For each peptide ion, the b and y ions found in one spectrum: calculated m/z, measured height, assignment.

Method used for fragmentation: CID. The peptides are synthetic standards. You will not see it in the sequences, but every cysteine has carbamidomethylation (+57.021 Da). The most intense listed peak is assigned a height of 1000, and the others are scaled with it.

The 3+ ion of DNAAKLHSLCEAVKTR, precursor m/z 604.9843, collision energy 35
175.119,151 y1;
230.077,242 b2;
250.627,61 b5++;
252.169,61 y4++;
276.167,151 y2;
287.687,91 y5++;
301.114,212 b3;
352.208,61 y6++;
372.151,121 b4;
375.698,30 b7++;
404.262,364 y3;
419.214,182 b8++;
432.224,242 y7++;
475.756,121 b9++;
488.766,273 y8++;
500.246,212 b5;
503.330,485 y4;
532.282,515 y9++;
555.772,485 b10++;
574.367,818 y5;
613.330,151 b6;
620.293,91 b11++;
655.812,273 b12++;
657.353,757 y11++;
703.410,394 y6;
705.346,242 b13++;
721.401,727 y12++;
750.389,242 b7;
756.919,1000 y13++;
769.393,151 b14++;
792.438,848 y14++;
819.917,273 b15++;
837.421,61 b8;
849.459,61 y15++;
863.440,515 y7;
950.505,61 b9;
976.524,91 y8;
1063.556,151 y9

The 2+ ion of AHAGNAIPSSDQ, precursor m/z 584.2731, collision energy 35
436.167,10 y4;
511.239,60 b11++;
522.242,30 b6;
533.220,920 y5;
548.755,10 y11++;
635.326,1000 b7;
646.304,30 y6;
732.379,20 b8;
819.411,10 b9;
906.443,20 b10;
1021.470,50 b11

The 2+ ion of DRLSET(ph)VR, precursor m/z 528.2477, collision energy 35
175.119,160 y1;
272.135,50 b2;
274.187,910 y2;
336.142,40 y5++;
385.219,90 b3;
392.684,10 y6++;
441.192,30 b7++;
455.201,80 y3;
470.734,1000 y7++;
472.251,50 b4;
584.244,10 y4;
601.294,130 b5;
671.276,80 y5;
782.308,90 b6;
784.360,120 y6;
881.376,60 b7

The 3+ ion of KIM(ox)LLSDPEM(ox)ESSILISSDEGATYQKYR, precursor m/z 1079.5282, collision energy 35
338.182,41 y2;
389.222,14 b3;
466.277,27 y3;
493.756,27 y8++;
502.306,41 b4;
558.278,96 y9++;
594.336,68 y4;
595.793,27 b10++;
615.390,151 b5;
659.307,41 y11++;
660.315,41 b11++;
702.422,123 b6;
703.831,68 b12++;
757.399,137 y5;
759.365,55 y13++;
803.889,41 b14++;
815.907,41 y14++;
817.449,301 b7;
858.447,110 y6;
860.431,55 b15++;
872.449,14 y15++;
914.502,55 b8;
915.965,55 y16++;
916.973,82 b16++;
929.484,55 y7;
959.481,55 y17++;
960.489,27 b17++;
986.505,205 y8;
1004.005,55 b18++;
1024.003,82 y18++;
1043.544,110 b9;
1061.518,288 b19++;
1097.520,41 y19++;
1115.548,151 y9;
1154.550,27 b21++;
1162.042,27 y20++;
1190.580,27 b10;
1210.568,1000 y21++;
1230.575,110 y10;
1268.081,123 y22++;
1311.597,438 y23++;
1317.607,151 y11;
1319.622,68 b11;
1368.139,178 y24++;
1404.639,315 y12;
1406.654,110 b12;
1424.682,123 y25++;
1493.686,27 b13;
1498.199,27 y26++;
1517.723,151 y13;
1531.733,55 b27++;
1554.741,27 y27++;
1606.770,41 b14;
1630.807,55 y14;
1719.854,14 b15;
1832.938,27 b16

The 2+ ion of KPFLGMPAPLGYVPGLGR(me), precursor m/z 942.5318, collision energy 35
373.223,20 b3;
470.260,70 b9++;
486.307,40 b4;
513.314,170 y5;
521.806,10 y10++;
526.802,10 b10++;
543.329,40 b5;
605.851,30 y12++;
612.383,50 y6;
674.369,420 b6;
756.424,30 y15++;
771.422,20 b7;
775.446,20 y7;
829.958,30 y16++;
832.468,70 y8;
842.459,100 b8;
848.468,10 b17++;
878.484,110 y17++;
1042.604,200 y10;
1052.596,40 b10;
1109.618,10 b11;
1113.641,30 y11;
1210.694,1000 y12;
1272.681,30 b12;
1341.735,90 y13;
1371.749,150 b13;
1398.756,150 y14;
1511.840,70 y15;
1638.908,10 b16;
1658.909,20 y16;
1695.929,20 b17

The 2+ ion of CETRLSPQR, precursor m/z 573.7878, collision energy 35
175.119,110 y1;
244.135,20 y4++;
290.081,40 b2;
303.178,10 y2;
391.128,20 b3;
400.230,120 y3;
422.703,20 b7++;
429.251,1000 y7++;
487.262,190 y4;
493.773,20 y8++;
547.229,90 b4;
600.346,140 y5;
660.313,60 b5;
747.345,210 b6;
857.495,110 y7;
972.457,250 b8